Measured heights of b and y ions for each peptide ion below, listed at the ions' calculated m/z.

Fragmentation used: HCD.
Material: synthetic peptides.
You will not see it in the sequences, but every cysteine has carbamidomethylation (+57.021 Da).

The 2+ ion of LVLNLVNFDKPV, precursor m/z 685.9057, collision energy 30
[118.0863,1] [y1] [213.1598,98] [b2] [215.1390,100] [y2] [326.2438,14] [b3] [343.2340,21] [y3] [440.2867,36] [b4] [458.2609,10] [y4] [466.2660,1] [y8++] [523.2875,1] [y9++] [553.3708,17] [b5]
[579.8295,4] [y10++] [605.3293,12] [y5] [652.4392,5] [b6] [719.3723,35] [y6] [766.4822,2] [b7] [818.4407,34] [y7] [913.5505,3] [b8] [931.5247,15] [y8] [1028.5775,4] [b9] [1045.5676,25] [y9]
[1156.6725,1] [b10] [1158.6517,35] [y10] [1257.7201,3] [y11]

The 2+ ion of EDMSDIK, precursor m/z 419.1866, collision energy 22
[147.1128,21] [y1] [245.0768,7] [b2] [260.1969,43] [y2] [297.1518,29] [y5++] [354.6653,4] [y6++] [375.2238,28] [y3] [376.1173,1] [b3] [462.2558,100] [y4] [578.1763,2] [b5] [593.2963,36] [y5]
[708.3232,8] [y6]

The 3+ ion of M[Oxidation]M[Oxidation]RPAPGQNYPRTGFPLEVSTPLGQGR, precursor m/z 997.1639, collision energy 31
[175.1190,20] [y1] [232.1404,6] [y2] [387.1753,21] [b7++] [417.2205,9] [y4] [451.1792,14] [b3] [627.3461,25] [y12++] [627.3573,25] [y6] [728.4050,9] [y7] [815.4370,17] [y8] [868.9034,9] [b15++]
[906.4918,18] [y17++] [914.5054,39] [y9] [988.0234,14] [y18++] [1043.5480,13] [y10] [1186.1113,38] [y22++] [1253.6848,21] [y12] [1270.1562,100] [y24++]

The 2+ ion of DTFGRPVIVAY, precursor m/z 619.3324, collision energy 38
[182.0812,98] [y1] [217.0819,8] [b2] [253.1183,35] [y2] [337.6665,3] [b6++] [364.1503,1] [b3] [387.2007,4] [b7++] [421.1718,1] [b4] [443.7427,3] [b8++] [577.2729,24] [b5] [674.3256,2] [b6]
[773.3940,53] [b7] [874.5145,7] [y8] [886.4781,100] [b8] [985.5466,30] [b9] [1021.5829,8] [y9] [1056.5836,11] [b10]

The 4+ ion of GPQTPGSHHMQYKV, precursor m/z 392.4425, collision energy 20
[118.0863,6] [y1] [155.0815,32] [b2] [246.1812,6] [y2] [283.1401,9] [b3] [334.6754,14] [y5++] [343.8360,7] [y8+++] [381.6801,23] [b8++] [384.1878,68] [b4] [395.1941,90] [y10+++] [403.2049,16] [y6++]
[409.2445,10] [y3] [428.8766,58] [y11+++] [471.5628,28] [y12+++] [471.7343,23] [y7++] [483.8946,5] [b13+++] [503.9138,7] [y13+++] [515.2504,43] [y8++] [543.7611,76] [y9++] [592.2875,100] [y10++] [642.8113,6] [y11++]
[661.2908,5] [b12++] [668.3436,7] [y5] [762.3529,5] [b8] [805.4025,5] [y6]

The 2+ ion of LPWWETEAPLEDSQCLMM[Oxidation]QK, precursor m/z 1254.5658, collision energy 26
[211.1441,5] [b2] [275.1714,3] [y2] [397.2234,19] [b3] [422.2068,19] [y3] [553.2473,19] [y4] [583.3027,19] [b4] [666.3314,10] [y5] [712.3453,32] [b5] [813.3930,12] [b6] [826.3620,12] [y6]
[942.4356,50] [b7] [954.4205,3] [y7] [1013.4727,100] [b8] [1041.4526,19] [y8] [1056.4578,15] [y17++] [1149.4974,17] [y18++] [1156.4795,13] [y9] [1198.0238,21] [y19++] [1285.5221,12] [y10] [1352.6521,8] [b11]
[1467.6791,4] [b12] [1495.6589,89] [y12] [1566.6960,30] [y13] [1796.7864,3] [y15]

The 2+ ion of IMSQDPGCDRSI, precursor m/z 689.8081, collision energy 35
[245.1318,7] [b2] [332.1638,2] [b3] [375.2350,9] [y3] [402.6871,7] [y7++] [490.2620,3] [y4] [650.2927,2] [y5] [707.3141,6] [y6] [804.3669,100] [y7] [919.3938,5] [y8] [1047.4524,3] [y9]
[1134.4844,13] [y10] [1265.5249,2] [y11]

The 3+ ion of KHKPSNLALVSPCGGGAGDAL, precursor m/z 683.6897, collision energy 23
[132.1019,41] [y1] [203.1390,28] [y2] [266.1612,6] [b2] [318.1660,2] [y3] [375.1874,3] [y4] [394.2561,3] [b3] [403.2376,5] [b7++] [438.7561,16] [b8++] [446.2245,2] [y5] [495.2982,33] [b9++]
[503.2460,2] [y6] [544.8324,73] [b10++] [560.2675,3] [y7] [588.3484,37] [b11++] [617.2889,3] [y8] [636.8748,2] [b12++] [716.8901,16] [b13++] [745.4008,9] [b14++] [773.9116,13] [b15++] [777.3196,2] [y9]
[802.4223,22] [b16++] [805.4679,1] [b7] [837.9409,24] [b17++] [866.4516,13] [b18++] [874.3723,15] [y10] [876.5050,3] [b8] [923.9651,94] [b19++] [959.4836,100] [b20++] [960.9835,17] [y20++] [961.4044,22] [y11]
[989.5891,2] [b9] [1060.4728,3] [y12] [1088.6575,8] [b10] [1173.5569,2] [y13] [1175.6896,4] [b11]

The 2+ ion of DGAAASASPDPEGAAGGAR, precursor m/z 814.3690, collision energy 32
[173.0557,7] [b2] [175.1190,2] [y1] [244.0928,31] [b3] [246.1561,1] [y2] [303.1775,1] [y3] [315.1299,21] [b4] [360.1990,5] [y4] [386.1670,12] [b5] [393.1987,4] [y9++] [431.2361,5] [y5]
[450.7121,1] [y10++] [473.1991,8] [b6] [499.2385,7] [y11++] [502.2732,2] [y6] [542.7545,3] [y12++] [544.2361,4] [b7] [559.2947,11] [y7] [631.2682,4] [b8] [688.3373,1] [y8] [785.3900,100] [y9]
[900.4170,4] [y10] [997.4697,63] [y11] [1084.5018,36] [y12] [1155.5389,19] [y13] [1242.5709,25] [y14] [1313.6080,10] [y15] [1384.6451,1] [y16]

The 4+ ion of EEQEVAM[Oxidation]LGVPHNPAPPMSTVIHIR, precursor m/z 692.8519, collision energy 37
[175.1190,21] [y1] [213.1346,3] [y3++] [259.0925,9] [b2] [269.6766,4] [y4++] [288.2030,6] [y2] [319.2108,3] [y5++] [387.1510,4] [b3] [425.2619,19] [y3] [516.1936,8] [b4] [527.2973,22] [y9++]
[538.3460,31] [y4] [575.8237,100] [y10++] [637.4144,14] [y5] [659.8687,4] [y12++] [738.4621,14] [y6] [825.4941,40] [y7] [833.9459,7] [y15++] [956.5346,17] [y8] [1053.5874,51] [y9] [1150.6401,58] [y10]
[1318.7300,18] [y12] [1432.7729,3] [y13]

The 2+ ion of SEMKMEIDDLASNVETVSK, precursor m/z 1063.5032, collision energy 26
[217.0819,9] [b2] [234.1448,54] [y2] [333.2133,23] [y3] [348.1224,10] [b3] [434.2609,40] [y4] [476.2173,25] [b4] [563.3035,38] [y5] [607.2578,49] [b5] [662.3719,18] [y6] [736.3004,71] [b6]
[776.4149,23] [y7] [782.3551,8] [b14++] [849.3845,79] [b7] [863.4469,71] [y8] [889.9457,50] [y16++] [934.4840,59] [y9] [946.9344,6] [b17++] [955.4659,100] [y17++] [964.4114,50] [b8] [1047.5681,51] [y10]
[1079.4384,50] [b9] [1162.5950,61] [y11] [1192.5225,30] [b10] [1263.5596,31] [b11] [1277.6219,78] [y12] [1390.7061,46] [y13] [1519.7487,42] [y14] [1650.7891,24] [y15]

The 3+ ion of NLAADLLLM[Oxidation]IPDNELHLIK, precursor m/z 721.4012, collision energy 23
[147.1128,2] [y1] [228.1343,39] [b2] [260.1969,1] [y2] [299.1714,17] [b3] [370.2085,4] [b4] [373.2809,1] [y3] [485.2354,1] [b5] [510.3398,1] [y4] [539.7982,5] [y9++] [596.3402,2] [y10++]
[598.3195,1] [b6] [669.8579,3] [y11++] [711.4036,3] [b7] [726.4000,10] [y12++] [782.9420,7] [y13++] [824.4876,1] [b8] [839.4840,7] [y14++] [896.9975,16] [y15++] [932.5161,36] [y16++] [968.0346,100] [y17++]
[971.5230,1] [b9] [1024.5767,1] [y18++] [1078.5891,14] [y9] [1191.6732,1] [y10] [1338.7086,1] [y11]

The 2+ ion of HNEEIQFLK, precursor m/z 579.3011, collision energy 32
[147.1128,66] [y1] [252.1091,69] [b2] [260.1969,46] [y2] [312.1428,16] [b5++] [376.1721,19] [b6++] [381.1517,14] [b3] [407.2653,37] [y3] [449.7063,5] [b7++] [510.1943,55] [b4] [510.7717,1] [y8++]
[535.3239,19] [y4] [623.2784,56] [b5] [648.4079,15] [y5] [751.3369,100] [b6] [777.4505,15] [y6] [898.4053,66] [b7] [906.4931,43] [y7] [1011.4894,15] [b8] [1020.5360,85] [y8]

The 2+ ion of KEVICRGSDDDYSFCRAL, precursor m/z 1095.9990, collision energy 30
[258.1448,3] [b2] [357.2133,3] [b3] [359.2401,3] [y3] [470.2973,3] [b4] [519.2708,4] [y4] [666.3392,4] [y5] [753.3712,6] [y6] [763.3330,3] [b13++] [781.3386,6] [y13++] [786.4291,11] [b6]
[916.4346,100] [y7] [917.8960,6] [y15++] [967.4302,40] [y16++] [994.9331,19] [b16++] [1030.4517,8] [b17++] [1031.4615,57] [y8] [1045.5095,54] [b9] [1146.4884,39] [y9] [1160.5365,41] [b10] [1275.5634,42] [b11]
[1405.5688,5] [y12]